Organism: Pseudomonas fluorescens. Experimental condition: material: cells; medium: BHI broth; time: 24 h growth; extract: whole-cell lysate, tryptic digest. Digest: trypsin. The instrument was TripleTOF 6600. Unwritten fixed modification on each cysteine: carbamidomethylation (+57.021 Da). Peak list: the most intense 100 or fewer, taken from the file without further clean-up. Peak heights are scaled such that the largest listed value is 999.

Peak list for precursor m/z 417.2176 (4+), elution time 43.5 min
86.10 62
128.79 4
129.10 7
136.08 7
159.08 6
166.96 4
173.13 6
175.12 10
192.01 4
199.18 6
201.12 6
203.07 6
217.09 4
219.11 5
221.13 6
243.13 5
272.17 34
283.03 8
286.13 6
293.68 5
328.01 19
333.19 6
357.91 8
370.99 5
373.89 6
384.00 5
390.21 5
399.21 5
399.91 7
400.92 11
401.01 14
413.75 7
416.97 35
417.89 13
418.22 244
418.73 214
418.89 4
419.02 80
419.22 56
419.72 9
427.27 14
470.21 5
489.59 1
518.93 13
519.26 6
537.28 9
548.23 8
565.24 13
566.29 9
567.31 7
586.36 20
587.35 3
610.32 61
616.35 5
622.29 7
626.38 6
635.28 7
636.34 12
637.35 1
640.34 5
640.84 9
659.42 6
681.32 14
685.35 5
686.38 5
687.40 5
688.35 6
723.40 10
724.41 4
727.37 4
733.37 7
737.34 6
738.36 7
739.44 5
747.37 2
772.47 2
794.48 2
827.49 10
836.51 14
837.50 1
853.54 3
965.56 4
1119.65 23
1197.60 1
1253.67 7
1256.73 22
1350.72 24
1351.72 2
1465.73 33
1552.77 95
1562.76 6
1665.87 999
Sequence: LSDACHEPLRQALR (good, 90%)
Calculated mass: 1664.8417 Da
Matched intensity: 13%
Protein match: 4-hydroxy-tetrahydrodipicolinate synthase (dapA_1, A0A5E6SRF8)
Protein's organism: Pseudomonas fluorescens
Precursor neutral mass: 1664.841 Da
Residues the ladder does not order: H6-E7, P8-L13
Peak assignments: 1552.77 = y13, 86.10 = imm(L/I), 1465.73 = y12, 1350.72 = y11, 1119.65 = y9, 681.32 = b12-NH3^2, 427.27 = y7^2, 836.51 = y7-NH3, 175.12 = y1, 733.37 = y12^2, 173.13 = a2, 201.12 = b2, 373.89 = y9^3, 626.38 = y5-NH3, 640.34 = y10^2, 965.56 = y8-NH3, 853.54 = y7, 1351.72 = y11 isotope